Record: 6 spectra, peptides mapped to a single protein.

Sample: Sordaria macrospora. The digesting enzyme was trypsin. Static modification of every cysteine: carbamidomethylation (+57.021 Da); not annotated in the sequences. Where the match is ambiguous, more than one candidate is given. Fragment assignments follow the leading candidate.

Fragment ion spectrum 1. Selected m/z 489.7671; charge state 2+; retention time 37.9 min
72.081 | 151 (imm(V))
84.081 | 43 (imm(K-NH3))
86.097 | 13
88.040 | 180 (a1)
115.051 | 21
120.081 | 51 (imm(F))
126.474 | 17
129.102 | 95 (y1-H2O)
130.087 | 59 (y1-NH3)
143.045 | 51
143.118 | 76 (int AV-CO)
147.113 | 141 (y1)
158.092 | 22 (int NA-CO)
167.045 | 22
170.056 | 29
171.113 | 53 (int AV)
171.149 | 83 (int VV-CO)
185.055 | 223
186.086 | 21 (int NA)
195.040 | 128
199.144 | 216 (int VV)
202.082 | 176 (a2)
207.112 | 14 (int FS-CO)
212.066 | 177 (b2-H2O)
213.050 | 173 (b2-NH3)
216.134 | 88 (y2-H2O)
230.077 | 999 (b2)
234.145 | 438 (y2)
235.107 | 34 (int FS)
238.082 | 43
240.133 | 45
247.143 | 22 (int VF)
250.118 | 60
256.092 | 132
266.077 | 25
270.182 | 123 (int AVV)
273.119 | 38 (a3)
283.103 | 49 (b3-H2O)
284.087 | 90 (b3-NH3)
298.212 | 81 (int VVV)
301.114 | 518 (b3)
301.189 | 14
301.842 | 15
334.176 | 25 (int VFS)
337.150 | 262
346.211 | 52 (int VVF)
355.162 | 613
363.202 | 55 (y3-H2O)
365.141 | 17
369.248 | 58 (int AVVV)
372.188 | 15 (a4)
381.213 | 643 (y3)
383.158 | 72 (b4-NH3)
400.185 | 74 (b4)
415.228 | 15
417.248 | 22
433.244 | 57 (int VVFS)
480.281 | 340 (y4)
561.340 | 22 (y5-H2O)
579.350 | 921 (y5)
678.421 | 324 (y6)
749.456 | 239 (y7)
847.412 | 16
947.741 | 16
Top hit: DNAVVVFSK
Confidence in the match: 99%

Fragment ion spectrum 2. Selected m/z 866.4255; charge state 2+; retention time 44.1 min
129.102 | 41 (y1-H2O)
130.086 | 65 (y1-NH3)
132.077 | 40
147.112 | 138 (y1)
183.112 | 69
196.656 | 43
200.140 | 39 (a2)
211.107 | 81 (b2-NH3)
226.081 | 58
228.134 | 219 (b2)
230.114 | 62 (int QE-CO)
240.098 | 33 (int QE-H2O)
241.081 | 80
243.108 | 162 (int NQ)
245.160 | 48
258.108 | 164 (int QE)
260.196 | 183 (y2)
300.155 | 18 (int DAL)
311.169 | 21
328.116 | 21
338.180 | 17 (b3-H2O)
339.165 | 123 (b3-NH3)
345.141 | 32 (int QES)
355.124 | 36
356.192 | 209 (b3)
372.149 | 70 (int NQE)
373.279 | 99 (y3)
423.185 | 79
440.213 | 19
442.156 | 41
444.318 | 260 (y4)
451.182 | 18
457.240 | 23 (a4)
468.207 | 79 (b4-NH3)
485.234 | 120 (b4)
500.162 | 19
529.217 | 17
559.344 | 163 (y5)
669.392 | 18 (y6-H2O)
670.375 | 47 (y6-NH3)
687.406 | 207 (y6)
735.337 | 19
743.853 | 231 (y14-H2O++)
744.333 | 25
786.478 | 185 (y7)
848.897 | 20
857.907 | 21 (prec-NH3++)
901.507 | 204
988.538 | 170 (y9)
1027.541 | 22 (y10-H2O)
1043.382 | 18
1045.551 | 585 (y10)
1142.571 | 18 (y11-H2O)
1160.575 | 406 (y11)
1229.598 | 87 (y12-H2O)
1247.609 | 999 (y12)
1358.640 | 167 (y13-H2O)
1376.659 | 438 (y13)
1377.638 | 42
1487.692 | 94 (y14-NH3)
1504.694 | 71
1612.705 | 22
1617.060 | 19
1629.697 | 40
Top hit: LNQESDGSDVQDALLK
Confidence in the match: 99%

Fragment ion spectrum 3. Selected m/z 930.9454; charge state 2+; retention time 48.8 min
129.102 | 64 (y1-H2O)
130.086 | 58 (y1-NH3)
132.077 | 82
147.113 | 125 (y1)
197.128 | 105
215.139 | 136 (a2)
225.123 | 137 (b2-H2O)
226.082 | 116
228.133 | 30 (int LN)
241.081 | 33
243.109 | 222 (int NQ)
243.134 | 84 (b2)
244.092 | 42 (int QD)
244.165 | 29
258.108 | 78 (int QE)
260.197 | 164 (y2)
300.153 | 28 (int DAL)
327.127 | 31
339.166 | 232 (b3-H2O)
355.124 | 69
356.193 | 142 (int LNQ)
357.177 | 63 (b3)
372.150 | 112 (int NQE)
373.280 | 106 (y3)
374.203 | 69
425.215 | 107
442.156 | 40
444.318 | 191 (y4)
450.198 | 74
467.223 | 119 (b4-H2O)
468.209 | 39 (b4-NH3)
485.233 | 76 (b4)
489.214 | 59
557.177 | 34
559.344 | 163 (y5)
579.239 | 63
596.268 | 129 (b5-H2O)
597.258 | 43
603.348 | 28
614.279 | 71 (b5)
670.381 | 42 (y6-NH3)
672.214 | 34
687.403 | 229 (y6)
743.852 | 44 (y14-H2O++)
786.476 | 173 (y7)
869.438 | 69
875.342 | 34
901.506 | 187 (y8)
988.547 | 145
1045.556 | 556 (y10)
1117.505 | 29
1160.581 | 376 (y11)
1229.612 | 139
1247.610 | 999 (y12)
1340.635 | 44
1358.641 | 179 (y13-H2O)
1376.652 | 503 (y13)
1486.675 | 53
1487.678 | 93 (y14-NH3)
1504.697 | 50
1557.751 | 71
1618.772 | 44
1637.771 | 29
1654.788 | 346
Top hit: ELNQESDGSDVQDALLK
Confidence in the match: 99%

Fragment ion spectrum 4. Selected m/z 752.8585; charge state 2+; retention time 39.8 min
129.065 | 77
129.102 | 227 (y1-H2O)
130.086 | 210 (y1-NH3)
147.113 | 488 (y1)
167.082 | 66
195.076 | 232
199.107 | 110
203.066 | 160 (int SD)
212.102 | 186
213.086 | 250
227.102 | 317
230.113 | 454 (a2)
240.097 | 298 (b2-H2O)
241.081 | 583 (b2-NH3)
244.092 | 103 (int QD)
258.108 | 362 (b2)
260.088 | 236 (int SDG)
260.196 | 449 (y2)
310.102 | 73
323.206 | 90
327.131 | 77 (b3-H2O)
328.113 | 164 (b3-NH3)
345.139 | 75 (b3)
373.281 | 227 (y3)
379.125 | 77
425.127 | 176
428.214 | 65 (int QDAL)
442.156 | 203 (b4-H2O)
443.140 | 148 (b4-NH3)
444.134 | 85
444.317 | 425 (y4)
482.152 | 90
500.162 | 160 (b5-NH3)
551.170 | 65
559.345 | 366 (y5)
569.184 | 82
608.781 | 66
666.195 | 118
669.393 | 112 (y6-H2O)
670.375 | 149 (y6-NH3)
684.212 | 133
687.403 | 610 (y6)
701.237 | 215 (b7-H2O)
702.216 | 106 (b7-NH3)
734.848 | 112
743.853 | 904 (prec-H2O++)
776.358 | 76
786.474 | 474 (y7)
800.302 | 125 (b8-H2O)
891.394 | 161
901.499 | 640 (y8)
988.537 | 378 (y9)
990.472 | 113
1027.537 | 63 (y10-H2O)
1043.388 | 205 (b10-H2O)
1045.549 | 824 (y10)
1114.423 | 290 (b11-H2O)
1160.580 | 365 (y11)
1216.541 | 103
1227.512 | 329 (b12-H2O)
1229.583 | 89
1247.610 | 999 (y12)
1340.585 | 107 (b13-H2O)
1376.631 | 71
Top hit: QESDGSDVQDALLK
Confidence in the match: 99%

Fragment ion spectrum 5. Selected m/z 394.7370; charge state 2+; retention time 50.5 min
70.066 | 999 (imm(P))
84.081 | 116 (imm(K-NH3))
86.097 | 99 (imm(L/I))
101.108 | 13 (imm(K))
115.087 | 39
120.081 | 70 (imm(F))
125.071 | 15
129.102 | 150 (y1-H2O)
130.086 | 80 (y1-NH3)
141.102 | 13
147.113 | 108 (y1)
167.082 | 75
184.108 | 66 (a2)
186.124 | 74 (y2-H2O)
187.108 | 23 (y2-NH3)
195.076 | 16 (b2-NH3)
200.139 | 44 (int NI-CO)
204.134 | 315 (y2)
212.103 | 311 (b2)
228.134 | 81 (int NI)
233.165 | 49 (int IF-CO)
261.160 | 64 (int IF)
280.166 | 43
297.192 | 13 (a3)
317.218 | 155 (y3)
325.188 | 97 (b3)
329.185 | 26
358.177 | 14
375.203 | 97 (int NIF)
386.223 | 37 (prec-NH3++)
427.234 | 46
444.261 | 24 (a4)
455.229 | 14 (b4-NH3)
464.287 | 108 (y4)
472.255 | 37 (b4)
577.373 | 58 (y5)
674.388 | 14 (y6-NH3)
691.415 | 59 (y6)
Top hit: PNIFIGK
Confidence in the match: 99%

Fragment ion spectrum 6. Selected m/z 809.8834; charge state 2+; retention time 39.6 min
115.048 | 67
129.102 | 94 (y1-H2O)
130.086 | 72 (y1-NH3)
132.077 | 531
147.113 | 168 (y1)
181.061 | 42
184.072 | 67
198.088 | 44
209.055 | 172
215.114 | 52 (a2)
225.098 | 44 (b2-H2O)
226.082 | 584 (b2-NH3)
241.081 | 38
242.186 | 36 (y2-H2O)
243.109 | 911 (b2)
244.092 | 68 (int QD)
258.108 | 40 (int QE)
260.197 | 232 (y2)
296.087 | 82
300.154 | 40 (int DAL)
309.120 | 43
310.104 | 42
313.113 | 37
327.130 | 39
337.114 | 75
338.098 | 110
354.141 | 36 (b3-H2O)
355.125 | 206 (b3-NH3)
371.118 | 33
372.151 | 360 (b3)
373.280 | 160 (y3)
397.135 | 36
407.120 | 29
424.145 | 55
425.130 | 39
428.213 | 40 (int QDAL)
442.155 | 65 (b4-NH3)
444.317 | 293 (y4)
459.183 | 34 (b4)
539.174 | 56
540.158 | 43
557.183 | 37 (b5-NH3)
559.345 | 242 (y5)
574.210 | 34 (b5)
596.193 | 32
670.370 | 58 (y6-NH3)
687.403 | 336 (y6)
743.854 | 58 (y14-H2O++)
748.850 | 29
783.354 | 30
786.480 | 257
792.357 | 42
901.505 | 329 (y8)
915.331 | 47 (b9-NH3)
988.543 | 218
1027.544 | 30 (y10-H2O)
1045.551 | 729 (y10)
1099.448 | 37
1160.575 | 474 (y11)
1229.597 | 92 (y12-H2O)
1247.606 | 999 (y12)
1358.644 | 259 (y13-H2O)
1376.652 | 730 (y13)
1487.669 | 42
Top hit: NQESDGSDVQDALLK
Confidence in the match: 99%

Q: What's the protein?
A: Glutaredoxin domain-containing protein (SMACR_03922, A0A8S9A1F4).

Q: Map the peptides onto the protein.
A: DNAVVVFSK (102-110), ELNQESDGSDVQDALLK (134-150), LNQESDGSDVQDALLK (135-150), NQESDGSDVQDALLK (136-150), QESDGSDVQDALLK (137-150), PNIFIGK (158-164).

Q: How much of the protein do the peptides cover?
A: Out of 196 residues, 33; that is 17%.